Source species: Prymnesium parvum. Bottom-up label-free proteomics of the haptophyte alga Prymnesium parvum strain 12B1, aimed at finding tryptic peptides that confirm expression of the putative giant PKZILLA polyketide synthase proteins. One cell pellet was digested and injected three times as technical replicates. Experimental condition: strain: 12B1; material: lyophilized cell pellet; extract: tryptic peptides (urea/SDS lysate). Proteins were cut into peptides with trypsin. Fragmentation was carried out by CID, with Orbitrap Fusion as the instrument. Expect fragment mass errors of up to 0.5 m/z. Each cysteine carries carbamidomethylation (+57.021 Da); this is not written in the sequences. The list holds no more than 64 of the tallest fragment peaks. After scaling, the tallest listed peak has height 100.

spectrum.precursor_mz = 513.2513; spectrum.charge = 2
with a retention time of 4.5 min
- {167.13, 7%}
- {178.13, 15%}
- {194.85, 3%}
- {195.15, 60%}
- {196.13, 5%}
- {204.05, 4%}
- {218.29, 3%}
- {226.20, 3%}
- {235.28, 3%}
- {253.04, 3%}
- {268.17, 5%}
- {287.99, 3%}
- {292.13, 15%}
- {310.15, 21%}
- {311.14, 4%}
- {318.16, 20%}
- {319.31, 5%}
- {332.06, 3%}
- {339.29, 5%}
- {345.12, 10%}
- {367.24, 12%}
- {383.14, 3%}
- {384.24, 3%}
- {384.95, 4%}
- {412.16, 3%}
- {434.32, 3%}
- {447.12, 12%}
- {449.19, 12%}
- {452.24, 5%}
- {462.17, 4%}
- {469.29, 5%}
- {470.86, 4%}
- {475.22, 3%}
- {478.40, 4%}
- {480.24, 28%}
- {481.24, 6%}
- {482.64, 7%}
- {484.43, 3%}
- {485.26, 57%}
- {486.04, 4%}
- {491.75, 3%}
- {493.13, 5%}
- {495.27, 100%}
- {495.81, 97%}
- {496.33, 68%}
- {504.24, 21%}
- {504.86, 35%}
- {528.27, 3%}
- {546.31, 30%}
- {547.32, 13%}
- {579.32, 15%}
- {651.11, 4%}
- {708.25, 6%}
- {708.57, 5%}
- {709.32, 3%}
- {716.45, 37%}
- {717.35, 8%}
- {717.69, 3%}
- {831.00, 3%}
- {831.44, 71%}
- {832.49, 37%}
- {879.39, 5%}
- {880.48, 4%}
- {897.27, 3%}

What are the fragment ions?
[(318.16, "y_3 +NGK"), (447.12, "y_4 +E"), (546.31, "y_5 +V"), (716.45, "y_7 +GI"), (831.44, "y_8 +D"), (195.15, "b_2 +GH"), (310.15, "b_3 +D"), (367.24, "b_4 +G"), (480.24, "b_5 +I"), (579.32, "b_6 +V"), (879.39, "b_9 +ENG"), (528.27, "y_5-H2O"), (178.13, "b_2-NH3"), (292.13, "b_3-H2O"), (462.17, "b_5-H2O"), (167.13, "a_2"), (452.24, "a_5"), (504.24, "prec-H2O(2+)"), (481.24, "b_5 M+1"), (547.32, "y_5 M+1"), (717.35, "y_7 M+1"), (832.49, "y_8 M+1")]

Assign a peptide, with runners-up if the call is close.
#1 GHDGIVENGK (confidence 0.99)

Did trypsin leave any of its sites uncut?
None.

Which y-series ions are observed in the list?
y3, y4, y5, y7 and y8.

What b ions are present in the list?
b2, b3, b4, b5, b6 and b9.

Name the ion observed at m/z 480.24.
That peak, m/z 480.24, is b_5: the first 5 residues (GHDGI), charge 1+.